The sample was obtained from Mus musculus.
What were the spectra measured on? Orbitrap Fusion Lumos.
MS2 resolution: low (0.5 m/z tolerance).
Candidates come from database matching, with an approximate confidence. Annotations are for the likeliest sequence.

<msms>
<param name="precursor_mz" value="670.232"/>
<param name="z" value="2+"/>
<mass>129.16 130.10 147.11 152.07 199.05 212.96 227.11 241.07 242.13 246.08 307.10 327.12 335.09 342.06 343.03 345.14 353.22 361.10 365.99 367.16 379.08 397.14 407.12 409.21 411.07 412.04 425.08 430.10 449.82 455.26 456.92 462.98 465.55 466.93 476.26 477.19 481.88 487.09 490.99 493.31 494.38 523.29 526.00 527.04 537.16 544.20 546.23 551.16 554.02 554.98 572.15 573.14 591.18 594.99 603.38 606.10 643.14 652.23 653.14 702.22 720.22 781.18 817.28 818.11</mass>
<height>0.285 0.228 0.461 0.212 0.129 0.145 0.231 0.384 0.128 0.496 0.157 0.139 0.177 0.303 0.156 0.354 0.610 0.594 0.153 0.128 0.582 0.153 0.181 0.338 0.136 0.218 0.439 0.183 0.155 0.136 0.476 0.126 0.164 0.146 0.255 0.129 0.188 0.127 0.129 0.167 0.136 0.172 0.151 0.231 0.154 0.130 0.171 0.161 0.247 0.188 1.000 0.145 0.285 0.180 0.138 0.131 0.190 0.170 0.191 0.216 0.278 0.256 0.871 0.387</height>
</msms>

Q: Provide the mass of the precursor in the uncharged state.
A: (m/z − 1.00728) × 2 = 1338.449 Da.

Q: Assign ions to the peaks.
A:
* 147.11 = y1 +K
* 246.08 = y2 +V
* 361.10 = y3 +D
* 476.26 = y4 +D
* 591.18 = y5 +D
* 720.22 = y6 +E
* 817.28 = y7 +P
* 409.21 = y7^2
* 241.07 = b2 +[Ammonia-loss]-QE
* 702.22 = y6-H2O
* 425.08 = b4-H3PO4
* 212.96 = a2
* 818.11 = y7 iso1

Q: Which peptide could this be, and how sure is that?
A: [Ammonia-loss]-QES[Phospho]DPEDDDVK 99%

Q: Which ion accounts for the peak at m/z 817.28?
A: What appears at m/z 817.28 is y7, namely the last 7 residues (PEDDDVK), charge 1+.

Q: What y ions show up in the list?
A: y1, y2, y3, y4, y5, y6 and y7.